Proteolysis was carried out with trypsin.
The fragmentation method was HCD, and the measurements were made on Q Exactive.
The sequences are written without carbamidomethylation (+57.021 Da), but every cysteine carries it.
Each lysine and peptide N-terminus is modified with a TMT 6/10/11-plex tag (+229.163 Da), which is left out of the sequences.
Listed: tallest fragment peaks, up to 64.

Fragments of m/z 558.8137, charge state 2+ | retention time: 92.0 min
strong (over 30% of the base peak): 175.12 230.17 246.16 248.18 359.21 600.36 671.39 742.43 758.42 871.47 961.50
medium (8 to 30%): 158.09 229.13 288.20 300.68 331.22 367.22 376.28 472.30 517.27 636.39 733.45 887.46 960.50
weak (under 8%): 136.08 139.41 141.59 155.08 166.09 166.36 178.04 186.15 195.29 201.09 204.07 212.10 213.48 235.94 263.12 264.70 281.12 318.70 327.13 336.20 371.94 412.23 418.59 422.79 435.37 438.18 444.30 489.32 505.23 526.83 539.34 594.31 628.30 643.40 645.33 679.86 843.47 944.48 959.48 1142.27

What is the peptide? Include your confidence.
ELQAAQ(deam)AR, probability 99%

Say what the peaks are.
158.09 is y1-NH3 | 175.12 is y1 | 201.09 is internal AQ(deam) | 229.13 is y2-NH3 | 230.17 is whole tag | 246.16 is y2 | 331.22 is a1 | 359.21 is b1 | 444.30 is a2 | 472.30 is b2 | 517.27 is y5 | 600.36 is b3 | 628.30 is y6-NH3 | 643.40 is a4 | 645.33 is y6 | 671.39 is b4 | 742.43 is b5 | 758.42 is y7 | 843.47 is a6 | 871.47 is b6

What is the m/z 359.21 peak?
mz=359.21; ion=b1; description=the first residue (E), charge 1+

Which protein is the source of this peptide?
Apolipoprotein E (APOE, P02649), residues 114 to 121 (shared; other genes: 1).

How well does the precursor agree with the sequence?
The expected m/z is 558.8142, making the error -0.8 ppm.